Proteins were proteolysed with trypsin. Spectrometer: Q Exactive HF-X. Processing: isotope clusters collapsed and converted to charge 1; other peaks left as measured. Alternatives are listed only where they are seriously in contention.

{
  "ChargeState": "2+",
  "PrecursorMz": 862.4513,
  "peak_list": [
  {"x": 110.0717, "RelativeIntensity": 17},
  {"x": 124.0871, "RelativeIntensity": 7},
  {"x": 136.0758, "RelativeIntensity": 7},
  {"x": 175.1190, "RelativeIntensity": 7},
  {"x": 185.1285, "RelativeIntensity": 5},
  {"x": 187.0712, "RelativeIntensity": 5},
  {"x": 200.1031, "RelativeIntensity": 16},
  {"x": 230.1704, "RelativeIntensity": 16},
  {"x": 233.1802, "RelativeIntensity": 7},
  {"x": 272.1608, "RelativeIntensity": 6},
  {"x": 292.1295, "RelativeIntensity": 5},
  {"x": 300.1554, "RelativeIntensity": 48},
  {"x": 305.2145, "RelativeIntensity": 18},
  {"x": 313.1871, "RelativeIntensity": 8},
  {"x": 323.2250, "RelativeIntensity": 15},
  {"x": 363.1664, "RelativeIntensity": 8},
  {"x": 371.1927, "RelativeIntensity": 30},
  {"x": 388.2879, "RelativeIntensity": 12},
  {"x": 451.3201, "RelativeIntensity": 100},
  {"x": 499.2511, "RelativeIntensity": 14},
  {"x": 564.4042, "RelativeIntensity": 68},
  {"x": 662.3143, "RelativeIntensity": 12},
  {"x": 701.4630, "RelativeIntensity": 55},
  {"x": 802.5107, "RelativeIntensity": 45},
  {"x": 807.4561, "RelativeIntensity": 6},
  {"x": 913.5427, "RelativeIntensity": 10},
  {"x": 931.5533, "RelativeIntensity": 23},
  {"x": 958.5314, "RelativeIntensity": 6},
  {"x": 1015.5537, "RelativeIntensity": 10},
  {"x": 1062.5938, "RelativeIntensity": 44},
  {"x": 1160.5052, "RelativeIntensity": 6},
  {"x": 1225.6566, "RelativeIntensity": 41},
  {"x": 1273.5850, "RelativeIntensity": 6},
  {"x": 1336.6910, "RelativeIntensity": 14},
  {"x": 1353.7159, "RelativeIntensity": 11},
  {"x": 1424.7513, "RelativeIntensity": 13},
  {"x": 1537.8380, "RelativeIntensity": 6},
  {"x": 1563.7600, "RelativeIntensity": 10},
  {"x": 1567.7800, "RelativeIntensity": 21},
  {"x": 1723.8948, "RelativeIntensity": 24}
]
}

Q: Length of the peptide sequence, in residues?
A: Its length is 12 residues.

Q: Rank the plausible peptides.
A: ADIAQYMETHLK[TMTpro], very high, 99%

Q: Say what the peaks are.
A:
110.07 H immonium
136.08 Y immonium
185.13 int. IA
187.07 b(2)
200.10 int. AQ
272.16 a(3)
292.13 int. QY
300.16 b(3)
305.21 intact tag
313.19 int. IAQ
363.17 int. AQY
371.19 b(4)
451.32 y(1)
499.25 b(5)
564.40 y(2)
662.31 b(6)
701.46 y(3)
802.51 y(4)
913.54 y(5)-H2O
931.55 y(5)
1062.59 y(6)
1160.51 b(10)
1225.66 y(7)
1273.59 b(11)
1336.69 y(8)-NH3
1353.72 y(8)
1424.75 y(9)
1537.84 y(10)
1723.89 parent